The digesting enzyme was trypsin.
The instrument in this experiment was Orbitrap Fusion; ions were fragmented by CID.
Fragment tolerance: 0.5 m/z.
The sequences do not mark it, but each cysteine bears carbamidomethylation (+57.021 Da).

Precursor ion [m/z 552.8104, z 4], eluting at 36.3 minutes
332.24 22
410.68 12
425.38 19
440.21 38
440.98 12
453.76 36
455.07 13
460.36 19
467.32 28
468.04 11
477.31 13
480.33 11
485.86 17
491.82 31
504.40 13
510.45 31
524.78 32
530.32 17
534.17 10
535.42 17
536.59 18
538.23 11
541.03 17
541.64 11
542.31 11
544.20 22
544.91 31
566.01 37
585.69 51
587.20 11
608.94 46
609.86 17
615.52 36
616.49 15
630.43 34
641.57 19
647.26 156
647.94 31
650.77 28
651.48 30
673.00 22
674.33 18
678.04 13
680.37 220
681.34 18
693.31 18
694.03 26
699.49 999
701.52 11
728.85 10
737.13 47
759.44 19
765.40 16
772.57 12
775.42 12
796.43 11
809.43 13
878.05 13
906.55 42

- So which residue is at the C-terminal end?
  R, that is, arginine.

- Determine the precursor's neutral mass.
  2207.212 Da. Working: subtract the proton mass 1.00728 from the m/z, then multiply by 4.

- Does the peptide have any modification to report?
  No, none.

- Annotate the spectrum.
  y8^2	566.01
y9^2 +V	615.52
y10^2 +A	650.77
y16^3	647.26
y18^3 +GV	699.49
b7	680.37
b7 M+1	681.34

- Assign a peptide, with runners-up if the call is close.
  {"IGVNAPKEVAVHREEIYQR": "very strong, 98%"}

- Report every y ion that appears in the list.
  y8, y9, y10, y16 and y18.

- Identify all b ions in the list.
  b7.

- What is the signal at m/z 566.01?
  Assignment for m/z 566.01: y8^2, i.e. the last 8 residues (HREEIYQR), charge 2+.

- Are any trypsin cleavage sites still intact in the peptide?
  Yes, 2: after K7 and R13.